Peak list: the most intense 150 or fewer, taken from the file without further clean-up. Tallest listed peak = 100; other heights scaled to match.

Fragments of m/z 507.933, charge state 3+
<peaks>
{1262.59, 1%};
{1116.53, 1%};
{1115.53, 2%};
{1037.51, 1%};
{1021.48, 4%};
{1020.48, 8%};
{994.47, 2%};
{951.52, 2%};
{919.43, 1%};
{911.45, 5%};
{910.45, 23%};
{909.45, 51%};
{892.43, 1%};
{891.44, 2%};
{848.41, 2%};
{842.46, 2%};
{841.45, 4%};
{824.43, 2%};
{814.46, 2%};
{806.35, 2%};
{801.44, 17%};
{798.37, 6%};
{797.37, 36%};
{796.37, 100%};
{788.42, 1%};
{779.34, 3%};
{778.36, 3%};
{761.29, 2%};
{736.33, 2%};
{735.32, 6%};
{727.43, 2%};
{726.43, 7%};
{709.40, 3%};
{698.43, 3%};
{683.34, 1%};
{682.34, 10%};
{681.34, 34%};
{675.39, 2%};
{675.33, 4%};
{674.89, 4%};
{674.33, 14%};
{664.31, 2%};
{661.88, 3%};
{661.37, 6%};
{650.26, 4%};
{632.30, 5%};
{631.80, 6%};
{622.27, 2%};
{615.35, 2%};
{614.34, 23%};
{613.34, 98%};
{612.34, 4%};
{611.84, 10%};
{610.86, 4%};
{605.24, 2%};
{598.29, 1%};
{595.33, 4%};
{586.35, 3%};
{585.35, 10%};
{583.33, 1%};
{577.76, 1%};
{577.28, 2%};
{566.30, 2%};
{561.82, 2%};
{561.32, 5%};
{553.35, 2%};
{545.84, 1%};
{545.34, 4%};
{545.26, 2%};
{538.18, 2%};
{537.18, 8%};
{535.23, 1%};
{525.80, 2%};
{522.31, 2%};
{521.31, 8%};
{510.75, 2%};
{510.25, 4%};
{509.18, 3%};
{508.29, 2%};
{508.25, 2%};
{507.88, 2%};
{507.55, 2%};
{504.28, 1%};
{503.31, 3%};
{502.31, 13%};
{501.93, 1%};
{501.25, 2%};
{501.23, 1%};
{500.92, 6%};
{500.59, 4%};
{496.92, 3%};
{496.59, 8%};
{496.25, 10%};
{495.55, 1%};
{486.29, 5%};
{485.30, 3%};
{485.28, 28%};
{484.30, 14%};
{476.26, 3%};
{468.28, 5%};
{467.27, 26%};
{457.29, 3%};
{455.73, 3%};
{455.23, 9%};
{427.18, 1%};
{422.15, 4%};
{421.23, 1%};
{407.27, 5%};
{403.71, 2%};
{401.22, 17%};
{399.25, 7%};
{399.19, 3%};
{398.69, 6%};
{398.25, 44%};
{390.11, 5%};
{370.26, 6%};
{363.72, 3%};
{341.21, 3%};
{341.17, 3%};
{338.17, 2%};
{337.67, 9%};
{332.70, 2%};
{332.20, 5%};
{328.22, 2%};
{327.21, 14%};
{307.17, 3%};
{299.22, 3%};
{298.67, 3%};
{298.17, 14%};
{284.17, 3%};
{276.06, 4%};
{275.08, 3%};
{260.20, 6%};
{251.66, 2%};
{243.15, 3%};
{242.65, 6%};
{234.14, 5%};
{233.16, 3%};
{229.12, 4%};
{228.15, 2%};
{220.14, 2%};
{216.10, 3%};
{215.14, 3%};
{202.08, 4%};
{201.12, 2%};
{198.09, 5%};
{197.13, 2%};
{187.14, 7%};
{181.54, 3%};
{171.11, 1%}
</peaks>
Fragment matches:
m/z 260.20: y2
m/z 407.27: y3
m/z 521.31: y4
m/z 681.34: y5
m/z 341.17: y5^2
m/z 796.37: y6
m/z 398.69: y6^2
m/z 909.45: y7
m/z 455.23: y7^2
m/z 1037.51: y8
m/z 598.29: y10^2
m/z 228.15: b2
m/z 327.21: b3
m/z 398.25: b4
m/z 485.28: b5
m/z 243.15: b5^2
m/z 613.34: b6
m/z 307.17: b6^2
m/z 726.43: b7
m/z 363.72: b7^2
m/z 841.45: b8
m/z 421.23: b8^2
m/z 1115.53: b10
m/z 1262.59: b11
m/z 631.80: b11^2
m/z 504.28: y4-17
m/z 664.31: y5-17
m/z 778.36: y6-18
m/z 779.34: y6-17
m/z 891.44: y7-18
m/z 892.43: y7-17
m/z 1020.48: y8-17
m/z 510.25: y8-18^2
m/z 467.27: b5-18
m/z 234.14: b5-18^2
m/z 595.33: b6-18
m/z 298.17: b6-18^2
m/z 709.40: b7-17
m/z 824.43: b8-17
m/z 299.22: a3
m/z 370.26: a4
m/z 457.29: a5
m/z 585.35: a6
m/z 698.43: a7
m/z 171.11: AV internal
m/z 198.09: SQ-18 internal
m/z 201.12: LD-28 internal
m/z 216.10: SQ internal
m/z 229.12: LD internal
m/z 275.08: C[Carbamidomethyl]N internal
m/z 276.06: DC[Carbamidomethyl] internal
m/z 390.11: DC[Carbamidomethyl]N internal
m/z 422.15: C[Carbamidomethyl]NF internal
m/z 535.23: C[Carbamidomethyl]NFL internal
m/z 537.18: DC[Carbamidomethyl]NF internal
m/z 298.67: b6-18^2 isotope
m/z 328.22: b3 isotope
m/z 399.19: y6^2 isotope
m/z 399.25: b4 isotope
m/z 455.73: y7^2 isotope
m/z 468.28: b5-18 isotope
m/z 486.29: b5 isotope
m/z 510.75: y8-18^2 isotope
m/z 522.31: y4 isotope
m/z 538.18: DC[Carbamidomethyl]NF internal isotope
m/z 586.35: a6 isotope
m/z 614.34: b6 isotope
m/z 615.35: b6 2nd isotope
m/z 632.30: b11^2 isotope
m/z 682.34: y5 isotope
m/z 683.34: y5 2nd isotope
m/z 727.43: b7 isotope
m/z 797.37: y6 isotope
m/z 798.37: y6 2nd isotope
m/z 842.46: b8 isotope
m/z 910.45: y7 isotope
m/z 911.45: y7 2nd isotope
m/z 1021.48: y8-17 isotope
m/z 1116.53: b10 isotope
Assignment: RAVASQLDC[Carbamidomethyl]NFLK
Assignment confidence: 0.99
Modified residues: carbamidomethylation on C9
Explained intensity: 73%
Cleavages seen: 10 of 12
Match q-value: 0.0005
Protein: 26S proteasome regulatory subunit 10B (PSMC6, P62333)
Position in protein: 185-197
Protein's organism: Homo sapiens
Cleavage: one end was not made by the enzyme
Stretches of unproven order: R1-A2, L12-K13

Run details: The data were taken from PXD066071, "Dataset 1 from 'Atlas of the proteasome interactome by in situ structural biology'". Biological source: Homo sapiens. Sample details: treatment: in situ SDA crosslinking with UV; fraction: SEC fraction 10. The protease used was trypsin. MS/MS acquired on Orbitrap Eclipse.